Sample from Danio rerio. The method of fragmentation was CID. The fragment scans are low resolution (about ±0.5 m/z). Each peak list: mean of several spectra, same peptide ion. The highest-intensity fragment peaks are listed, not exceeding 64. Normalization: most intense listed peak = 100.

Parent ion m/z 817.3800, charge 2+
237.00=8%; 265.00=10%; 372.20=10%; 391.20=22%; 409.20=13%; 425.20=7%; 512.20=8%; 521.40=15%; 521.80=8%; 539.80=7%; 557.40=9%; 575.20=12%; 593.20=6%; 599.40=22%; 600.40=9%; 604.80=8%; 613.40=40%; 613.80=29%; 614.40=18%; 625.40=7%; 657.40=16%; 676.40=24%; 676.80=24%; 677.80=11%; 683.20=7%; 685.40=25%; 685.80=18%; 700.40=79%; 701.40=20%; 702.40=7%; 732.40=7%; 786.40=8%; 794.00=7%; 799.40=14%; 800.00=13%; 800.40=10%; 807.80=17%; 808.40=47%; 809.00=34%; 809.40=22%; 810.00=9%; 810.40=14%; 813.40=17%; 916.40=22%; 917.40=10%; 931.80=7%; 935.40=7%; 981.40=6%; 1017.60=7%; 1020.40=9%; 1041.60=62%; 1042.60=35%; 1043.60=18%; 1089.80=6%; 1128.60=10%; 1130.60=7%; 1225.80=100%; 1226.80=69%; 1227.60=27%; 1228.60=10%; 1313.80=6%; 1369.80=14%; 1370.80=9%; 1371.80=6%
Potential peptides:
#1 TYGSPSPMITSSSYR (99%)
Calculated monoisotopic mass: 1632.7454 Da | Intensity explained: 57% | Backbone bonds with an ion: 9 of 14 | Order not fixed by the main ion series: T1-Y2, G3-S4, P7-M8, S13-R15
Matched peaks: 391.20 b4-H2O+, 409.20 b4+, 425.20 y3+, 512.20 y4+, 521.40 y9++, 593.20 b6+, 599.40 y5+, 600.40 y5+ M+1, 613.40 y11++, 676.40 y13-H2O++, 685.40 y13++, 700.40 y6+, 701.40 y6+ M+1, 808.40 precursor-H2O++, 813.40 y7+, 1017.60 b10-H2O+, 1041.60 y9+, 1042.60 y9+ M+1, 1128.60 y10+, 1225.80 y11+, 1226.80 y11+ M+1, 1369.80 y13+, 1370.80 y13+ M+1